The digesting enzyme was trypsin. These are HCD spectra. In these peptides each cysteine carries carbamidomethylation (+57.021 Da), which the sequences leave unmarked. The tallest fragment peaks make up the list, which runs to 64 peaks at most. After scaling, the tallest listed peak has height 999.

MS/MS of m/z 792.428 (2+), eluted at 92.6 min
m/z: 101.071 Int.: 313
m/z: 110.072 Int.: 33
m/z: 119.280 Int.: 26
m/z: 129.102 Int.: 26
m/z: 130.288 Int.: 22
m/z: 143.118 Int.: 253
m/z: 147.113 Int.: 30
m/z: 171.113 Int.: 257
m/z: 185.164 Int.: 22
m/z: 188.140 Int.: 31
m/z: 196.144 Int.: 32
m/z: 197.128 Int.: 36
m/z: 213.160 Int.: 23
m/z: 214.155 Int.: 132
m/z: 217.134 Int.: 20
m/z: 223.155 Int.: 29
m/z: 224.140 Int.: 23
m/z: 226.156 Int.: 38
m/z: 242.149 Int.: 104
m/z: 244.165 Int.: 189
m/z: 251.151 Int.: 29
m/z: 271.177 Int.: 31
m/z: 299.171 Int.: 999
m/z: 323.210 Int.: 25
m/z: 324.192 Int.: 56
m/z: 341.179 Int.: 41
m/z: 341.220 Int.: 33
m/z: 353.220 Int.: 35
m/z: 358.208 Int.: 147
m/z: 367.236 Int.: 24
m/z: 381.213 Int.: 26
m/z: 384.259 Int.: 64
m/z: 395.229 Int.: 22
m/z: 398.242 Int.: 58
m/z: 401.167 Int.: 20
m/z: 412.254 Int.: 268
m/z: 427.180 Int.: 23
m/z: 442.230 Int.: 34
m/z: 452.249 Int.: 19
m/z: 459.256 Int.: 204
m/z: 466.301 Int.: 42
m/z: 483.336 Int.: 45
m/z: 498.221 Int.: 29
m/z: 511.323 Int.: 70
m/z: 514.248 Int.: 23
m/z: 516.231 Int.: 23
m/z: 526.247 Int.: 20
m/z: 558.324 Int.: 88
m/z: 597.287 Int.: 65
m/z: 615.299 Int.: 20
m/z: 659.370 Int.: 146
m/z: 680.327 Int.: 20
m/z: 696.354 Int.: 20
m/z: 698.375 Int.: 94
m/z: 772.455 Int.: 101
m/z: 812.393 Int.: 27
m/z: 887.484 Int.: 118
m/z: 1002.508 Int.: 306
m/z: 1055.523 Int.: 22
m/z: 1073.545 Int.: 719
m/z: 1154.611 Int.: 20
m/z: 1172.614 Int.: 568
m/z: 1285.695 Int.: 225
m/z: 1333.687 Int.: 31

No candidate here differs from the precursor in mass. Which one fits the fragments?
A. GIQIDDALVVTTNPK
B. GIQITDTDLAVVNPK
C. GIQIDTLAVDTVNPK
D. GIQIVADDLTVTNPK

D, that is, GIQIVADDLTVTNPK.

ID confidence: 90%
Assigned peaks:
299.17  b3
1073.55  y10
1172.61  y11
101.07  imm(Q)
1002.51  y9
412.25  b4
171.11  b2
143.12  a2
1285.70  y12
459.26  y4
244.17  y2
358.21  y3
659.37  y6
214.16  internal-IQ-CO
887.48  y8
242.15  internal-IQ
772.46  y7
698.38  y13-H2O^2+
558.32  y5
511.32  b5
384.26  a4
341.18  y3-NH3
226.16  y2-H2O
442.23  y4-NH3
341.22  internal-QIV
271.18  a3
147.11  y1
129.10  y1-H2O
213.16  internal-IV
395.23  b4-NH3
185.16  internal-IV-CO
1154.61  y11-H2O
401.17  internal-VADD